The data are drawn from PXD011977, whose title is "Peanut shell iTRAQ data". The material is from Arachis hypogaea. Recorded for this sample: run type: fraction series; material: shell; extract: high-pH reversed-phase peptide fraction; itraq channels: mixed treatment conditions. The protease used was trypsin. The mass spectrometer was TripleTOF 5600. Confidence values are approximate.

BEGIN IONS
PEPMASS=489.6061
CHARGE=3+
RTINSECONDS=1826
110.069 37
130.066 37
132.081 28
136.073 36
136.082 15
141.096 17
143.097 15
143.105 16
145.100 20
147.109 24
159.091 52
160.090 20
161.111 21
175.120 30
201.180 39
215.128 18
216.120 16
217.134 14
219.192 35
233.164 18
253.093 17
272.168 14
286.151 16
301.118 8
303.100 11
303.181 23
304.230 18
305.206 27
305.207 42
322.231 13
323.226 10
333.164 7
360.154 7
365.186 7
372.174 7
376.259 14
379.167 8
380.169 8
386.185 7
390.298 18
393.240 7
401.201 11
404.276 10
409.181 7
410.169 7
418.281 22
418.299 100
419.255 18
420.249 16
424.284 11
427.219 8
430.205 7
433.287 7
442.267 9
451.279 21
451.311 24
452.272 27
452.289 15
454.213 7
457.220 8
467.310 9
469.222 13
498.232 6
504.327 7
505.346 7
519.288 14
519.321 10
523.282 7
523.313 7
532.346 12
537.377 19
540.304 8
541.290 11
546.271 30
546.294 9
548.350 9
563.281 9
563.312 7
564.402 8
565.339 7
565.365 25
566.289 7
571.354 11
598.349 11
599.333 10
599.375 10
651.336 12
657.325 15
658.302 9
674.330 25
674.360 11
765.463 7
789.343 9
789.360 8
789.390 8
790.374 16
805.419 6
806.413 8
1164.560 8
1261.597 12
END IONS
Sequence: (+304.21)-LFLDQGWQR
P(correct): 99%
PTMs: an iTRAQ 8-plex tag on the N-terminus | Theoretical neutral mass: 1465.7985 Da | Mass error: -1.3 ppm | Backbone bonds with an ion: 7 of 8 | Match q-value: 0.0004
Peaks accounted for: immonium W at 159.091 | y1 at 175.120 | y2-NH3 at 286.151 | y2 at 303.181 | y6-H2O++ at 386.185 | a1 at 390.298 | b1 at 418.299 | a2 at 537.377 | y4 at 546.271 | b2 at 565.365 | y5 at 674.330 | y6 at 789.360